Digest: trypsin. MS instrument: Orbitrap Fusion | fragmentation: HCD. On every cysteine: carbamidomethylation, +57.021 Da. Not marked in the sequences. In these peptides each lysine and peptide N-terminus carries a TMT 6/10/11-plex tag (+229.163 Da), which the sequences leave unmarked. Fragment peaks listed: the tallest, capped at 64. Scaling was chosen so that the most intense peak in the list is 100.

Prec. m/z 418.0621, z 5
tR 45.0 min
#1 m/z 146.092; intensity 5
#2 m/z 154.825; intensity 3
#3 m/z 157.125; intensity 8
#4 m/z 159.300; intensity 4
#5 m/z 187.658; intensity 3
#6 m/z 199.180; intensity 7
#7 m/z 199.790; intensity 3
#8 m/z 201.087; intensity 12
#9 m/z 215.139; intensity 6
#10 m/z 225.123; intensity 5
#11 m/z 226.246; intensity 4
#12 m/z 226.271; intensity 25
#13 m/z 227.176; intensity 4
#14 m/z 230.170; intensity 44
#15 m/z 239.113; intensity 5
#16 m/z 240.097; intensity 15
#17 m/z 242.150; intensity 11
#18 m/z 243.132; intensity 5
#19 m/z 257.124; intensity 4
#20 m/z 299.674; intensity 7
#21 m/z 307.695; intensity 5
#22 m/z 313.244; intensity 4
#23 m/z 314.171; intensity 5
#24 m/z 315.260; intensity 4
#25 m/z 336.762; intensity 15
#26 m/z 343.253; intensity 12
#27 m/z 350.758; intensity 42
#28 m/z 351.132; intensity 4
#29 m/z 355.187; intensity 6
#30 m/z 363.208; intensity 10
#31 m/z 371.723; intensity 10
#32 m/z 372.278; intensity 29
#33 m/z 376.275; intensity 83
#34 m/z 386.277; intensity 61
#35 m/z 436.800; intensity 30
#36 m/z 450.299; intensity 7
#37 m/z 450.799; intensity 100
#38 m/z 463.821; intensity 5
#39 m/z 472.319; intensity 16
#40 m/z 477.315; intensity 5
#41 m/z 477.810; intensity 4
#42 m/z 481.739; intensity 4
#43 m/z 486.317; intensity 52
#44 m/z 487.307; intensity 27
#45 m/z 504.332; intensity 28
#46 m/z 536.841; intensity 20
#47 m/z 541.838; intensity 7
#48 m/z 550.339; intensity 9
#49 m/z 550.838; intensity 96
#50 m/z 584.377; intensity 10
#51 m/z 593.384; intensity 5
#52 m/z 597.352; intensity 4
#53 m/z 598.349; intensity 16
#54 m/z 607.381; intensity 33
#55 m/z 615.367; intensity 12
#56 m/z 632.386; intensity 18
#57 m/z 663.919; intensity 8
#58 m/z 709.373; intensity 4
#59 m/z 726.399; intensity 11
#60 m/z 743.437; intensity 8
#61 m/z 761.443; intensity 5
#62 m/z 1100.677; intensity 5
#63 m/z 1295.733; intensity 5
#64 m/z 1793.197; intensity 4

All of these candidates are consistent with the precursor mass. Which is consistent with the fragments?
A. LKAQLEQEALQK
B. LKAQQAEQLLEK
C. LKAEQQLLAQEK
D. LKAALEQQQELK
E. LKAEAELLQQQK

LKAEAELLQQQK, candidate E. b and y ions matched in the spectrum: 6 for A, 5 for B, 5 for C, 4 for D and 12 for E.

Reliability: firm, 99%
Peak annotations: internal LL-28 at 199.180; internal AE at 201.087; internal EL-28 at 215.139; internal EL-18 at 225.123; internal LL at 227.176; cleaved tag at 230.170; internal LQ at 242.150; internal EL at 243.132; internal QQ at 257.124; internal AEL at 314.171; a1 at 315.260; b1 at 343.253; b2(2+) at 350.758; y1 at 376.275; b3(2+) at 386.277; b4(2+) at 450.799; b5-18(2+) at 477.315; b5(2+) at 486.317; y2-17 at 487.307; y2 at 504.332; b6(2+) at 550.838; b7(2+) at 607.381; y3-17 at 615.367; y3 at 632.386; b8(2+) at 663.919; b6 at 1100.677